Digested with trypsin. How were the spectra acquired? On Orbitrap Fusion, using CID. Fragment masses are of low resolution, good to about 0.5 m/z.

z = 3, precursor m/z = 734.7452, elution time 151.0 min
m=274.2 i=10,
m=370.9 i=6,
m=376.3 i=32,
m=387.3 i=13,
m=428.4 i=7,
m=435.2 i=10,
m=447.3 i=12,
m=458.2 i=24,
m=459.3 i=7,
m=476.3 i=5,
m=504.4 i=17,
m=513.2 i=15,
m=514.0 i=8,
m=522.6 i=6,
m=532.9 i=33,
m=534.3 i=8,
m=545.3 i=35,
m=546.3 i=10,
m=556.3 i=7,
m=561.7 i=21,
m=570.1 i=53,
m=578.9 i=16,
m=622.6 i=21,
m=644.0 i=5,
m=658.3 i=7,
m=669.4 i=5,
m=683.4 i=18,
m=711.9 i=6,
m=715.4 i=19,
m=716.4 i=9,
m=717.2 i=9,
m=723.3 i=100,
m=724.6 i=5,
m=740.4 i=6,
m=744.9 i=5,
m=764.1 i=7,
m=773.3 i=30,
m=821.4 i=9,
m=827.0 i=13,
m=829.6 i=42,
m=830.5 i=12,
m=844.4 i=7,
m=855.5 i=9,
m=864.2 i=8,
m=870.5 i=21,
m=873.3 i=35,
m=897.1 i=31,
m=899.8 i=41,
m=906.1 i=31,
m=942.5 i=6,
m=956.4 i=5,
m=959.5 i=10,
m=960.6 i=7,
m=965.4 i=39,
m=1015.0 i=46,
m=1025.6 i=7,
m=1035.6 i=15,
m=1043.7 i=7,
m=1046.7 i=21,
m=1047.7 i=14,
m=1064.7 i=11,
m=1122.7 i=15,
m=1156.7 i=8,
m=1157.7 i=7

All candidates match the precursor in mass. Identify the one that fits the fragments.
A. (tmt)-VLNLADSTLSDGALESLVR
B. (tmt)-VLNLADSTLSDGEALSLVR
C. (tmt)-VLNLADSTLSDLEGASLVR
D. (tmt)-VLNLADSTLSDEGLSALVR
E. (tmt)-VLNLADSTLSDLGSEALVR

(D)
Matched b and y ions: 13 for A, 13 for B, 13 for C, 16 for D and 13 for E.

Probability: 99%
Fragment ions:
m/z 274.2: y2
m/z 387.3: y3
m/z 458.2: y4
m/z 459.3: y4 M+1
m/z 545.3: y5
m/z 546.3: y5 M+1
m/z 556.3: b3
m/z 570.1: b9-H2O(2+)
m/z 578.9: b9(2+)
m/z 622.6: b10(2+)
m/z 658.3: y6
m/z 669.4: b4
m/z 715.4: y7
m/z 716.4: y7 M+1
m/z 740.4: b5
m/z 764.1: b13-H2O(2+)
m/z 773.3: b13(2+)
m/z 829.6: b14(2+)
m/z 844.4: y8
m/z 855.5: b6
m/z 864.2: b15-H2O(2+)
m/z 873.3: b15(2+)
m/z 942.5: b7
m/z 959.5: y9
m/z 960.6: y9 M+1
m/z 965.4: b17(2+)
m/z 1015.0: b18(2+)
m/z 1025.6: b8-H2O
m/z 1043.7: b8
m/z 1046.7: y10
m/z 1047.7: y10 M+1
m/z 1156.7: b9
m/z 1157.7: b9 M+1